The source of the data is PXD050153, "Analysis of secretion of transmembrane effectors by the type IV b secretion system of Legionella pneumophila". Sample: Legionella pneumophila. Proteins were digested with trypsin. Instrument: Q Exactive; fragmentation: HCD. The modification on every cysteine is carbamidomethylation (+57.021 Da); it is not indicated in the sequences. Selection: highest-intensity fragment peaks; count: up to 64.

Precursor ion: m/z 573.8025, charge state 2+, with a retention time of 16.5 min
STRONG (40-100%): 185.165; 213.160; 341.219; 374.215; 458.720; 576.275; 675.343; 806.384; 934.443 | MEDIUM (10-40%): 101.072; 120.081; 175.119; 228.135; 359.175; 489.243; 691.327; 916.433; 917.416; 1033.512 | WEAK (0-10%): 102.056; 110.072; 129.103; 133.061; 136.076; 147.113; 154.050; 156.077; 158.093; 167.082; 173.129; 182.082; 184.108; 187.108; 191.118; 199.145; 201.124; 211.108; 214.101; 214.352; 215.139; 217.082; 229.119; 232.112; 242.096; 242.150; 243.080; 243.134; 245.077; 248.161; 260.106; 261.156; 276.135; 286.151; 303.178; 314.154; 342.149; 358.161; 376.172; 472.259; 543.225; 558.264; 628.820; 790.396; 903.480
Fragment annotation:
175.119 → y1 +R
303.178 → y2 +Q
374.215 → y3 +A
489.243 → y4 +D
576.275 → y5 +S
675.343 → y6 +V
806.384 → y7 +M
934.443 → y8 +Q
1033.512 → y9 +V
213.160 → b2 +IV
341.219 → b3 +Q
472.259 → b4 +M
158.093 → y1-NH3
286.151 → y2-NH3
558.264 → y5-H2O
916.433 → y8-H2O
917.416 → y8-NH3
458.720 → y8-H2O^2
185.165 → a2
187.108 → internal VS
228.135 → internal VQ
232.112 → internal QM-CO
260.106 → internal QM
359.175 → internal VQM
101.072 → Q immonium
Top hit: IVQMVSDAQR
Estimated confidence: 0.99
Calculated monoisotopic mass: 1145.5863 Da; Mass error: +3.6 ppm; Explained intensity: 80%; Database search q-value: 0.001; Order taken from the database: none